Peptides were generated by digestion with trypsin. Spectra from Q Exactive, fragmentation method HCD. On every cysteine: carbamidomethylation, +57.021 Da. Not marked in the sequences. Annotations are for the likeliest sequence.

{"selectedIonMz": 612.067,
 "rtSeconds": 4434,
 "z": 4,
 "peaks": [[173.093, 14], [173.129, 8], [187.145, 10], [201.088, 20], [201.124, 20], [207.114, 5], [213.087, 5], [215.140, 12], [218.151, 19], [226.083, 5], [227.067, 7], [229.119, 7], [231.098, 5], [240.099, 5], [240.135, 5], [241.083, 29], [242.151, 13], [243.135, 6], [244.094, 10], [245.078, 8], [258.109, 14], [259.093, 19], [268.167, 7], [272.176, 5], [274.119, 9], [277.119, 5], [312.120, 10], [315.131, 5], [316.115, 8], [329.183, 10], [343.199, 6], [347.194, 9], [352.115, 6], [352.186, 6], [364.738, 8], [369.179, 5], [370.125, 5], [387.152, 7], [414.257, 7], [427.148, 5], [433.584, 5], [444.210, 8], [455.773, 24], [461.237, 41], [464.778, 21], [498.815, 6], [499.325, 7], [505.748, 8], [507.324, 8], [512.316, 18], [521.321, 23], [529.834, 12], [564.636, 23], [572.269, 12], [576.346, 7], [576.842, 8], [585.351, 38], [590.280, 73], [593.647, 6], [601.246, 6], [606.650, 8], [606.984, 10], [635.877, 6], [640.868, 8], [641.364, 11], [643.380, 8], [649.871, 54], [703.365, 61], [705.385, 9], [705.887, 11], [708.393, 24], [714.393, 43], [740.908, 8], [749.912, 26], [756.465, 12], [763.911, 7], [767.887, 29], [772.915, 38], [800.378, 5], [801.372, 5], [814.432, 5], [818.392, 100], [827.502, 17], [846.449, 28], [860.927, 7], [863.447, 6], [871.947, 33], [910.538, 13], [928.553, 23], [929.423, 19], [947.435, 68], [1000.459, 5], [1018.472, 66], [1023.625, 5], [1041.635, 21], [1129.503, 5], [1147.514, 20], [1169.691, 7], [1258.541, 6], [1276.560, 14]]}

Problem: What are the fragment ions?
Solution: int. EA-CO at 173.093, int. TI-CO at 187.145, int. EA at 201.088, y2-NH3+ at 201.124, int. TI at 215.140, y2+ at 218.151, int. EN-H2O at 226.083, int. ED-H2O at 227.067, int. DL at 229.119, int. EE-CO at 231.098, int. QE-H2O at 240.099, int. EE-H2O at 241.083, int. LQ at 242.151, int. LE at 243.135, int. EN at 244.094, int. ED at 245.078, int. QE at 258.109, int. EE at 259.093, int. NEA at 315.131, int. AED at 316.115, y3-H2O+ at 329.183, int. TLQ at 343.199, y3+ at 347.194, y6++ at 352.186, int. QEE at 387.152, b8++ at 414.257, b12+++ at 433.584, y4-NH3+ at 444.210, b9-H2O++ at 455.773, y4+ at 461.237, b9++ at 464.778, b4+ at 499.325, b10-H2O++ at 512.316, b10++ at 521.321, y5-H2O+ at 572.269, b11-H2O++ at 576.346, b11-NH3++ at 576.842, b11++ at 585.351, y5+ at 590.280, b12-H2O++ at 640.868, b12-NH3++ at 641.364, b12++ at 649.871, y6+ at 703.365, b13-H2O++ at 705.385, b13-NH3++ at 705.887, b13++ at 714.393, b14-H2O++ at 740.908, b14++ at 749.912, y7-H2O+ at 800.378, y7-NH3+ at 801.372, b15++ at 814.432, y7+ at 818.392, b8+ at 827.502, b16++ at 871.947, b9-H2O+ at 910.538, b9+ at 928.553, y8-H2O+ at 929.423, y8+ at 947.435, y9-H2O+ at 1000.459, y9+ at 1018.472, b10-H2O+ at 1023.625, b10+ at 1041.635, y10-H2O+ at 1129.503, y10+ at 1147.514, b11+ at 1169.691, y11-H2O+ at 1258.541, y11+ at 1276.560

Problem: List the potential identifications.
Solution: KKLEGTIGTLQEEAEDLENEAK (very high)

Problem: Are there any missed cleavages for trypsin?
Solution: Cleavage was missed after K1 and K2, for a total of 2.

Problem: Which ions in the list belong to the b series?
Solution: b4, b8, b9, b10, b11, b12, b13, b14, b15 and b16.

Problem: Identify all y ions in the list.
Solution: y2, y3, y4, y5, y6, y7, y8, y9, y10 and y11.